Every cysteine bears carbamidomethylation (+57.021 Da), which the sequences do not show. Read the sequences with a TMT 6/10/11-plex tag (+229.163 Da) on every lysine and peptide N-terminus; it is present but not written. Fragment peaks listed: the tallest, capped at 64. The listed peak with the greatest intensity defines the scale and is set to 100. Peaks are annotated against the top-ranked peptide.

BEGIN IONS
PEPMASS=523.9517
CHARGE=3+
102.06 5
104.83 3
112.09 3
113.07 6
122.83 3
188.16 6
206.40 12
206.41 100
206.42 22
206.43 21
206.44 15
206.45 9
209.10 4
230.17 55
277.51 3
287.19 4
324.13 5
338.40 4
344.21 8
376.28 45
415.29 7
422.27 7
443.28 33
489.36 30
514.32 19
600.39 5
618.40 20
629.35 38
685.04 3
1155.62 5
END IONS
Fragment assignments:
mz,ion
376.28,y1
489.36,y2
618.40,y3
287.19,b1
344.21,b2
443.28,b3
514.32,b4
629.35,b5
600.39,y3-H2O
422.27,y5-H3PO4++
415.29,a3
102.06,imm E
112.09,imm R-NH3
230.17,cleaved tag
Rank 1: GGVADS[Phospho]RELK, 99%
Taxon: Homo sapiens | Neutral mass: 1568.833 Da

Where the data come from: Material from Homo sapiens was analysed. Experimental condition: strain: MCF-7; material: cells; mixed conditions: estrogen; estrogen plus rapamycin. Data acquired on Q Exactive.